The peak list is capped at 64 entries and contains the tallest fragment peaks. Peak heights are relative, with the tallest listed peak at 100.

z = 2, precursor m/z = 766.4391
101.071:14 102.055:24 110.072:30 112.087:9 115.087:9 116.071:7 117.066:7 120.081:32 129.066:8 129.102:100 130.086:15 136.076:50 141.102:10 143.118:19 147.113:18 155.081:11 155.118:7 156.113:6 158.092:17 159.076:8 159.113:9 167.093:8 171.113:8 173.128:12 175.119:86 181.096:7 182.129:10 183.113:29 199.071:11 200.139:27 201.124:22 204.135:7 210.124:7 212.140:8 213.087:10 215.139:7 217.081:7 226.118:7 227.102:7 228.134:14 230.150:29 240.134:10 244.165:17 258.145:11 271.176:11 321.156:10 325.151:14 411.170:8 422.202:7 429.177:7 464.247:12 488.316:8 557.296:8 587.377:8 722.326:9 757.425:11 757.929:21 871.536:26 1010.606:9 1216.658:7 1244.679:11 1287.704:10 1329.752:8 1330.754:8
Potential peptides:
* QVNYRGQVVSLIR 99%
Molecular formula: C67H114N22O19
Theoretical neutral mass: 1530.8631 Da
Precursor error: +0.4 ppm
Intensity explained: 37%
Backbone bonds with an ion: 5 of 12
Marked peaks: 175.119 -> y1, 136.076 -> Imm-Y, 200.139 -> a2, 871.536 -> y8, 757.929 -> precursor-NH3++, 158.092 -> y1-NH3, 101.071 -> a1, 325.151 -> b3-NH3, 228.134 -> b2, 464.247 -> b8-H2O++, 1244.679 -> b11, 757.425 -> precursor-H2O++, 271.176 -> y2-NH3, 1287.704 -> y11-NH3, 1010.606 -> y9-NH3, 112.087 -> Imm-R-NH3, 488.316 -> y4, 557.296 -> b10-H2O++, 210.124 -> b2-H2O

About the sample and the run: This one is from Homo sapiens. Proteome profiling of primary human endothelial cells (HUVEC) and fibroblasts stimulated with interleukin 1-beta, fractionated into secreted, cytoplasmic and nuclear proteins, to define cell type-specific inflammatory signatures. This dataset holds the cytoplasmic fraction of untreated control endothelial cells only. Experimental condition: strain: HUVEC (primary human umbilical vein endothelial cells); material: endothelial cells; extract: cytoplasmic protein fraction; treatment: untreated control; method: Q Exactive, data-dependent acquisition, label-free. Proteins were proteolysed with trypsin. Fragmented using HCD.